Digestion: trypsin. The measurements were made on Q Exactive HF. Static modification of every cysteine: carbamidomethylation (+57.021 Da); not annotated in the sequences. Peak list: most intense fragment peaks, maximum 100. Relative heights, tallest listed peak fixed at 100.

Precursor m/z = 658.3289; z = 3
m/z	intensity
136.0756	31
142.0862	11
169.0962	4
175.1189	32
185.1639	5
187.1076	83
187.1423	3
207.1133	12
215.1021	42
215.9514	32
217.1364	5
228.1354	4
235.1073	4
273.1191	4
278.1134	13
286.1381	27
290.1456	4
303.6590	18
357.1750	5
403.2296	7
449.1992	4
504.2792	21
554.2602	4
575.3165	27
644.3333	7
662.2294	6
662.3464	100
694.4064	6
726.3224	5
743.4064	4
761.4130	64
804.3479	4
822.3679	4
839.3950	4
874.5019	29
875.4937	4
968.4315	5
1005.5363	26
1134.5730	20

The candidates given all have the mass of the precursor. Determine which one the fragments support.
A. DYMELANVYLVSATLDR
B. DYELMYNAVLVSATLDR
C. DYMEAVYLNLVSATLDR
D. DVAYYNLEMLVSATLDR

The answer is D. Series b and y, matched ions: 8 for A, 8 for B, 8 for C and 16 for D.

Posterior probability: 99%
Assigned peaks: imm Y (136.0756), y1 (175.1189), a2 (187.1076), int. AY-CO (207.1133), b2 (215.1021), int. NL (228.1354), int. AY (235.1073), y2-NH3 (273.1191), int. YN (278.1134), b3 (286.1381), y2 (290.1456), int. NLE (357.1750), y3 (403.2296), b4 (449.1992), y4 (504.2792), int. YYNL (554.2602), y5 (575.3165), y6-H2O (644.3333), y6 (662.3464), b6 (726.3224), y7-H2O (743.4064), y7 (761.4130), b7-NH3 (822.3679), b7 (839.3950), y8 (874.5019), b8 (968.4315), y9 (1005.5363), y10 (1134.5730)